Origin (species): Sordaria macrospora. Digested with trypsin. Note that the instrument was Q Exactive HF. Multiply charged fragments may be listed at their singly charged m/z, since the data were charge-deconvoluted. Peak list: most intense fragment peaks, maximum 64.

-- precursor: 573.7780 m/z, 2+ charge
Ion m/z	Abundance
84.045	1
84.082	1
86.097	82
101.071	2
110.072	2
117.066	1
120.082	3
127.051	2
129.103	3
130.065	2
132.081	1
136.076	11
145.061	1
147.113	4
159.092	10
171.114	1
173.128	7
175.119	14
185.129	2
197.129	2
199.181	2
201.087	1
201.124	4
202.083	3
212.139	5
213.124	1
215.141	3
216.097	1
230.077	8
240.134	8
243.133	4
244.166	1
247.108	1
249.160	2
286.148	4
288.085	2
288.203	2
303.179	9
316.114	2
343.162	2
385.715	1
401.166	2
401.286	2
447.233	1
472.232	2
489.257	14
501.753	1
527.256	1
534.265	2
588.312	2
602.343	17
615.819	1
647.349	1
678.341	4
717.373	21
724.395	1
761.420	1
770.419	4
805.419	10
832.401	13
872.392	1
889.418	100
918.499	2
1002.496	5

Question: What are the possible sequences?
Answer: GSIGDDLWQR, 0.99

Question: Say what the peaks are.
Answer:
84.045: Imm-Q-NH3
86.097: Imm-L/I
101.071: Imm-Q
117.066: a2
127.051: b2-H2O
145.061: b2
159.092: Imm-W
171.114: int(IG)
173.128: int(SI-CO)
175.119: y1
201.124: int(SI)
240.134: b3-H2O
286.148: y2-NH3
288.085: int(GDD)
303.179: y2
401.166: int(IGDD)
472.232: y3-NH3
489.257: y3
501.753: y8^2+
602.343: y4
717.373: y5
832.401: y6
872.392: y7-NH3
889.418: y7
1002.496: y8

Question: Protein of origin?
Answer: Translocation protein sec66 (SMACR_04338, A0A8S9A2L2), residues 113 to 122.

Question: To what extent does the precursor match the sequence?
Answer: Error -4.4 ppm vs. calculated m/z 573.7805.

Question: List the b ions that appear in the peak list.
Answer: b2.

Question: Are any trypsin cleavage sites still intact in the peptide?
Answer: None.